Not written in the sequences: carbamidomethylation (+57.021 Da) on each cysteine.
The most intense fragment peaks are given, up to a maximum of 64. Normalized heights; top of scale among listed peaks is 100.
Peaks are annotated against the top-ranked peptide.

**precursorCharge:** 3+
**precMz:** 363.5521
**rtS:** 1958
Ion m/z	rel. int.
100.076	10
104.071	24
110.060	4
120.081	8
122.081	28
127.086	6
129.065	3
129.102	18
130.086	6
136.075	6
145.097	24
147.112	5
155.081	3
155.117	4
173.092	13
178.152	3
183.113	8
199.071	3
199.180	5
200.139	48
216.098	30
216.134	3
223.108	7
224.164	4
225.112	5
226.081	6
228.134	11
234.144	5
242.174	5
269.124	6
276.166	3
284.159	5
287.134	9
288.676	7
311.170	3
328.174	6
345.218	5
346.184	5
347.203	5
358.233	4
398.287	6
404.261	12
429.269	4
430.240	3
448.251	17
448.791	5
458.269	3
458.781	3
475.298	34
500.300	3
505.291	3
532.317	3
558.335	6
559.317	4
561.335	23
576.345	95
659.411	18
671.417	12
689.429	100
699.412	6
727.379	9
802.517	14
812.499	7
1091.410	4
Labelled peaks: 147.112 = y_1 +K, 404.261 = y_3 +TR, 475.298 = y_4 +A, 576.345 = y_5 +T, 288.676 = y_5^2, 689.429 = y_6 +L, 345.218 = y_6^2, 802.517 = y_7 +I, 458.781 = y_8^2 +N, 173.092 = b_2 +AT, 287.134 = b_3 +N, 129.102 = y_1-H2O, 130.086 = y_1-NH3, 458.269 = y_4-NH3, 558.335 = y_5-H2O, 559.317 = y_5-NH3, 671.417 = y_6-H2O, 500.300 = y_9-H2O^2, 155.081 = b_2-H2O, 269.124 = b_3-H2O, 145.097 = a_2, 200.139 = NI-CO internal, 216.098 = TN internal, 228.134 = NI internal, 430.240 = TATR internal
Potential peptides: {"ATNILTATRK": "confident"}
PTMs: none; Intensity explained: 62%; Bonds covered: 7 of 9

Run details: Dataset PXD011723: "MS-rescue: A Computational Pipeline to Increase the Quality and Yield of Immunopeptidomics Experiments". Sample organism: Homo sapiens. Experimental condition: strain: Jurkat; material: cells; health: T-cell acute lymphoblastic leukemia; treatment: lysis with sodium deoxycholate; dose: 0.25% (w/v); extract: HLA class I immunoprecipitation (W6/32); fraction: pooled odd fractions. The workflow contained no protease digestion step. Instrument for these spectra: Orbitrap Fusion Lumos.